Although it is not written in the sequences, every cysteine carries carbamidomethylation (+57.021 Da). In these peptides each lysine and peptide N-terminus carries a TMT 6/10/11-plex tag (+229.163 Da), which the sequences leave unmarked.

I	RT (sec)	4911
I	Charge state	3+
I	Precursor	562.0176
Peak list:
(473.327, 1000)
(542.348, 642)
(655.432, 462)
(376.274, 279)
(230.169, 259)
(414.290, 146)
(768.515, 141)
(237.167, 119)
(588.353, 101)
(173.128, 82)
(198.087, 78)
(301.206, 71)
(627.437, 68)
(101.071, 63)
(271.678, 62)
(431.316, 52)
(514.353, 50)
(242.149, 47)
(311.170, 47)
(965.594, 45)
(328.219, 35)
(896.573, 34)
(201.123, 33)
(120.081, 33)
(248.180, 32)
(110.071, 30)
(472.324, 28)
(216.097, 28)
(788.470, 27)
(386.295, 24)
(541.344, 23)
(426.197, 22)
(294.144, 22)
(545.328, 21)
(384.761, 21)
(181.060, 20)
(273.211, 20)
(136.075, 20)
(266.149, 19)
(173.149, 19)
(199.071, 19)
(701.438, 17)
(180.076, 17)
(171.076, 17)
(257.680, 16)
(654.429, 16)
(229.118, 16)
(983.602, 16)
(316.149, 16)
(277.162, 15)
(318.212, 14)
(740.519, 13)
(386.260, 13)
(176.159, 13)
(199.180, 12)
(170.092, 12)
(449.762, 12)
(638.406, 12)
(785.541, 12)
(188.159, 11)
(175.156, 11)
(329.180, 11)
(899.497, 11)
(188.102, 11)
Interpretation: ALQILQSIDPK
Reliability: 0.99
Calculated mass: 1683.0337 Da
Matched intensity: 86%
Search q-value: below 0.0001
Species: Mus musculus
Marked peaks: y1+ 376.27 | y2+ 473.33 | y2++ 237.17 | y3+ 588.35 | y4+ 701.44 | y5+ 788.47 | b1+ 301.21 | b2+ 414.29 | b3+ 542.35 | b4+ 655.43 | b5+ 768.52 | b6+ 896.57 | b7+ 983.60 | y6-NH3+ 899.50 | y6-H2O++ 449.76 | b4-NH3+ 638.41 | b7-H2O+ 965.59 | a1+ 273.21 | a2+ 386.30 | a3+ 514.35 | a4+ 627.44 | a5+ 740.52 | int. SI-CO 173.13 | int. QS-CO 188.10 | int. QS-H2O 198.09 | int. SI 201.12 | int. QS 216.10 | int. ID 229.12 | int. LQ 242.15 | int. LQS-H2O 311.17 | int. SID 316.15 | int. LQS 329.18 | Imm-Q 101.07 | intact tag 230.17

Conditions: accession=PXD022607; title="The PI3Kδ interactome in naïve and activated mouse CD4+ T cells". The biological source of the sample is Mus musculus. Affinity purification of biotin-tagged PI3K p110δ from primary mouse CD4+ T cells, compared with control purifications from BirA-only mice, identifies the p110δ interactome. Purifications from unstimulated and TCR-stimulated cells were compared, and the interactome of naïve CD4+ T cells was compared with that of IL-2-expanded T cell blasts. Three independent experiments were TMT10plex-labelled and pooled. Sample details: material: CD4+ T cell blasts; extract: streptavidin affinity purification; mixed: p110δ-AviTag vs control pull-down, unstimulated vs TCR-stimulated. Cleavage enzyme: trypsin. Mass spectrometer Q Exactive Plus, fragmentation HCD.